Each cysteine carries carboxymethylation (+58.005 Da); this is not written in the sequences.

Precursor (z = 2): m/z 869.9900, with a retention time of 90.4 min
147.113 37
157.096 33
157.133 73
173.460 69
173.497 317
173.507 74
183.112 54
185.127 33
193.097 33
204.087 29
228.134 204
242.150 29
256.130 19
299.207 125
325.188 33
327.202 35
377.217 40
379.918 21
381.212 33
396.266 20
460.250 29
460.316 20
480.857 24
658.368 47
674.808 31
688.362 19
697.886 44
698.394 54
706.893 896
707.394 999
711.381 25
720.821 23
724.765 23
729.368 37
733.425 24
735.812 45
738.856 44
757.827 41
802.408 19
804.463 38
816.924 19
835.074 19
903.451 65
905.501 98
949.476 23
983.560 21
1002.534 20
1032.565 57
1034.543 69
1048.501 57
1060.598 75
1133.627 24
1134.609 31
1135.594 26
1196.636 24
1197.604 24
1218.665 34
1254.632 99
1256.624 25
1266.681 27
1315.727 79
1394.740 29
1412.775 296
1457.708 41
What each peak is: 147.113 -> y1 | 157.096 -> b2 | 228.134 -> b3 | 256.130 -> internal PGT | 299.207 -> a4 | 325.188 -> internal GAVP | 327.202 -> b4 | 381.212 -> y3 | 658.368 -> y12^2+ | 697.886 -> y13-H2O^2+ | 698.394 -> y13-H2O^2+ isotope | 706.893 -> y13^2+ | 707.394 -> y13^2+ isotope | 1060.598 -> y9 | 1218.665 -> y11 | 1315.727 -> y12 | 1412.775 -> y13
Proposed peptide: VGAVPPGTPVEQLLYAK
Probability correct: 99%
Mods: none
Calculated monoisotopic mass: 1737.9665 Da
Precursor error: -0.6 ppm
Intensity explained: 60%

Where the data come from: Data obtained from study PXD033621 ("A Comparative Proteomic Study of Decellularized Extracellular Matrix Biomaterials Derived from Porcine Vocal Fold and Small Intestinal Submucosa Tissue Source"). The sample originates from Sus scrofa. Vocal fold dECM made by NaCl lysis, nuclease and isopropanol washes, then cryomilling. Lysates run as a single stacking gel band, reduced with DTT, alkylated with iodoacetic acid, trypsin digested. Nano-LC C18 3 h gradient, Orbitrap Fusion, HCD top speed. Experimental condition: material: vocal fold; treatment: decellularized. Digestion of the proteins employed trypsin. Analysis was carried out on Orbitrap Fusion.